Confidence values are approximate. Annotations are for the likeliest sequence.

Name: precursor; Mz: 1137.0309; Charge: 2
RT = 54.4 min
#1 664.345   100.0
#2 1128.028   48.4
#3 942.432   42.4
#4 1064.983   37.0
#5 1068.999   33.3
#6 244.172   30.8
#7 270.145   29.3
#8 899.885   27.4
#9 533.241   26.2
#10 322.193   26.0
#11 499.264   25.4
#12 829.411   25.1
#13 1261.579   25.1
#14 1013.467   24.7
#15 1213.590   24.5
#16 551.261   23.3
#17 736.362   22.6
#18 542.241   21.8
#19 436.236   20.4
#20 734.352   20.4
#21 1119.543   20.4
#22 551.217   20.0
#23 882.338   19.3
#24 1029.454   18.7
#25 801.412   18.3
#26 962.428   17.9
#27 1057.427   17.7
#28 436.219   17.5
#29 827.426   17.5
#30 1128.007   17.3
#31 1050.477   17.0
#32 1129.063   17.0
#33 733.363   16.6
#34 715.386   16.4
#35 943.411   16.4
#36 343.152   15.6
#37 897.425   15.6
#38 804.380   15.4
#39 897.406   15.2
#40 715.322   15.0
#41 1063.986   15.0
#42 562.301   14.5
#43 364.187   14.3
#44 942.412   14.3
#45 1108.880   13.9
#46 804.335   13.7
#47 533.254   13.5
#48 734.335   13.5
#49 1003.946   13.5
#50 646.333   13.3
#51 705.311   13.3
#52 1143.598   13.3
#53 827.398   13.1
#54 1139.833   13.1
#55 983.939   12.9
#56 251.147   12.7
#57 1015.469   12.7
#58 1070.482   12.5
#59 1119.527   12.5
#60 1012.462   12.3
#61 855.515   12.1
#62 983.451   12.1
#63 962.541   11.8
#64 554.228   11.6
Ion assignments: 251.147 [b2], 322.193 [b3], 364.187 [int. SLY], 436.236 [b4], 533.241 [b5-H2O], 542.241 [b10-NH3++], 551.261 [b5], 646.333 [b6-H2O], 664.345 [b6], 715.322 [y12-NH3++], 734.352 [y6], 827.398 [b7], 897.406 [y7], 942.432 [b8], 1013.467 [b9], 1063.986 [b18++], 1128.028 [p-H2O++], 1213.590 [b11]
Possible identities:
#1 HLANDIYDASLYYGTEHYK (almost certain, 99%)
Mods: none
Mass error: +1.6 ppm
Share of listed intensity explained: 37%
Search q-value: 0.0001

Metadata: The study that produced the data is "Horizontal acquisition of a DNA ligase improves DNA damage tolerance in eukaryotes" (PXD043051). The sample was prepared from Adineta vaga. Enzyme used for proteolysis: trypsin. Mass spectrometer used: timsTOF Pro.